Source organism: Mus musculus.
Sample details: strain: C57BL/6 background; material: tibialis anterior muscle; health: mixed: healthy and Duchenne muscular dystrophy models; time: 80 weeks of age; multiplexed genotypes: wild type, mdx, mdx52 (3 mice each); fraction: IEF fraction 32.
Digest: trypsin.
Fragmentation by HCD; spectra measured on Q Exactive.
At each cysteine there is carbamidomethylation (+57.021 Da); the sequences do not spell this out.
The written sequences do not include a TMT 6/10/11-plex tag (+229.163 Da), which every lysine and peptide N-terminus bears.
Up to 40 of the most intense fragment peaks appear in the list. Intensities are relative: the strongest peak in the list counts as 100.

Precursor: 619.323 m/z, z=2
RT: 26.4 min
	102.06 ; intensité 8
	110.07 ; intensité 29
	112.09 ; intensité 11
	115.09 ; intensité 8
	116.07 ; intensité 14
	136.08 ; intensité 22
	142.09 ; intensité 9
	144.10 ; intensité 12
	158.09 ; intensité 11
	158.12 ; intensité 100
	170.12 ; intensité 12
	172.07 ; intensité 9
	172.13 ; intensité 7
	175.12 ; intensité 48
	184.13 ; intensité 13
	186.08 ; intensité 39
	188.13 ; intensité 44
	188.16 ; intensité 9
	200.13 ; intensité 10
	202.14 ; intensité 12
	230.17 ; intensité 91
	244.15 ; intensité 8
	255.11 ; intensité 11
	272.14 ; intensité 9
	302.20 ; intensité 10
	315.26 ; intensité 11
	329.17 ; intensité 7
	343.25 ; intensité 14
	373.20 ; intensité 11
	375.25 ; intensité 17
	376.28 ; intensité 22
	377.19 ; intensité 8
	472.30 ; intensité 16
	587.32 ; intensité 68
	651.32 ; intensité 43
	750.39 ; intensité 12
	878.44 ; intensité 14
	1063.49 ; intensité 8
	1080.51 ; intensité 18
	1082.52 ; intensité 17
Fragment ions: y1 175.12 | y5 651.32 | b1 343.25 | b2 472.30 | b3 587.32 | b4 750.39 | b5 878.44 | y1-17 158.09 | y2-17 272.14 | a1 315.26 | immonium E 102.06 | immonium R-17 112.09 | immonium Y 136.08 | intact tag 230.17
Peptide matches:
1. LEDYQANR 0.99
Elemental formula: C50[13C]4H85N14[15N]O18; Intensity explained: 45%; Organism: Mus musculus; Neutral mass: 1236.631 Da; Residues whose order the peaks leave open: A6-N7